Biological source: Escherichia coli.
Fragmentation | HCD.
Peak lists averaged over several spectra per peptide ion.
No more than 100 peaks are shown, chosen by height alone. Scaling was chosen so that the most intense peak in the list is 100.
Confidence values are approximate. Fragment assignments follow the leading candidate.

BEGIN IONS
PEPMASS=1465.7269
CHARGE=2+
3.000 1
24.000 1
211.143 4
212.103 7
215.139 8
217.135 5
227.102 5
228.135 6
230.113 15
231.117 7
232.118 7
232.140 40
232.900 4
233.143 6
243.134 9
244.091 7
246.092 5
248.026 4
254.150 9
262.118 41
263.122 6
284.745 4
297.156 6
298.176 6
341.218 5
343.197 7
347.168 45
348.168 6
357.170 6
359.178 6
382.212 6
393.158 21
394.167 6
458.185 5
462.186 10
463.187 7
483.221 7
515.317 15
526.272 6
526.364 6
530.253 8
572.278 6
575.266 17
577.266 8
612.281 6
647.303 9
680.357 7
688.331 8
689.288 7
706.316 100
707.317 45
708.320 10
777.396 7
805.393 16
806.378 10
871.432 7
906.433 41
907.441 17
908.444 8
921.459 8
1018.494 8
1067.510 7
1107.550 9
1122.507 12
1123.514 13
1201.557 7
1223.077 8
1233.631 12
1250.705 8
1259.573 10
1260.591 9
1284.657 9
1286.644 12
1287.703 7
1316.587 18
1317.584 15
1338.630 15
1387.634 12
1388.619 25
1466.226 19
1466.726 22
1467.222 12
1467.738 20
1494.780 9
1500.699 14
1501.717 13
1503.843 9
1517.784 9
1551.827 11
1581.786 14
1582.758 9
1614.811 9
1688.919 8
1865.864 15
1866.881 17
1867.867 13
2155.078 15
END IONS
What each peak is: y2 +GR at 232.14, y3 +D at 347.17, y4 +D at 462.19, y6 +PF at 706.32, y7 +V at 805.39, y8 +T at 906.43, y10 +TD at 1122.51, y11 +H at 1259.57, y12 +G at 1316.59, y13 +A at 1387.63, y14 +L at 1500.70, b2 +FN at 262.12, b3 +M at 393.16, b7 at 777.40, y6-NH3 at 689.29, int(GGL) at 228.14, int(NM) at 246.09, int(TVP) at 298.18, int(GGLL) at 341.22, int(NML) at 359.18, y2 13C at 233.14, b2 13C at 263.12, y3 13C at 348.17, b3 13C at 394.17, y6 13C at 707.32, y6 13C2 at 708.32, y8 13C at 907.44, y8 13C2 at 908.44, y10 13C at 1123.51, y11 13C at 1260.59, y12 13C at 1317.58, y14 13C at 1501.72
Ranked matches: {"FNMLASIGQGAGGLLLAGHTDTVPFDDGR": "99%"}
Formula: C128H200N36O41S | Protein's organism: Escherichia coli | Residues whose order the peaks leave open: F1-N2, L4-I7, G8-L15, T20-D21, P24-F25, G28-R29